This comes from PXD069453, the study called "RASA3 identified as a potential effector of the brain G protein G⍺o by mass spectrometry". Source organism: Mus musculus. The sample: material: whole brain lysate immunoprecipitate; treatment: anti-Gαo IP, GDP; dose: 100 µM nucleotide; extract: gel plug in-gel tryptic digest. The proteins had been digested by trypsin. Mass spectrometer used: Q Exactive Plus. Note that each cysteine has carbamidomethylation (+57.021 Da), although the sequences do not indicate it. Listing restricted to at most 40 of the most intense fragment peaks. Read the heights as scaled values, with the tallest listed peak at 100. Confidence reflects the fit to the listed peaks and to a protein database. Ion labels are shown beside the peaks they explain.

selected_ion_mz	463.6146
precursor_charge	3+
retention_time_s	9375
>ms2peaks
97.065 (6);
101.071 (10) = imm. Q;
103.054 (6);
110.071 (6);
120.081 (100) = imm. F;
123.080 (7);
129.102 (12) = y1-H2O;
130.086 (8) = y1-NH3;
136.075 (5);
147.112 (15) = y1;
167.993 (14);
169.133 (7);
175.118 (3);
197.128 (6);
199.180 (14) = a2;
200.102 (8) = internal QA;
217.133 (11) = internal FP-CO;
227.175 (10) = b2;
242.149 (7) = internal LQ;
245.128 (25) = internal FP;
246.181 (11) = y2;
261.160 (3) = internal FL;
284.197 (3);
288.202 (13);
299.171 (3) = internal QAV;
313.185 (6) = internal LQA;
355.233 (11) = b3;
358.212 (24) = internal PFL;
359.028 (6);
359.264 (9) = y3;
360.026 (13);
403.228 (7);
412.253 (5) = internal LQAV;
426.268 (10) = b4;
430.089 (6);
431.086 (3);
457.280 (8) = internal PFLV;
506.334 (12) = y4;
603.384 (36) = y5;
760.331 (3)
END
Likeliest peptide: ILQAVNFPFLVK
Confidence: high, 99%
Other contenders: none
Mods: none
Chemical formula: C69H109N15O15
Calculated mass: 1387.8228 Da
Intensity explained: 76%
Bonds covered: 8 of 11
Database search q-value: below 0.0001
Protein match: cAMP-dependent protein kinase catalytic subunit alpha (Prkaca, P05132)
Measured neutral mass: 1387.822 Da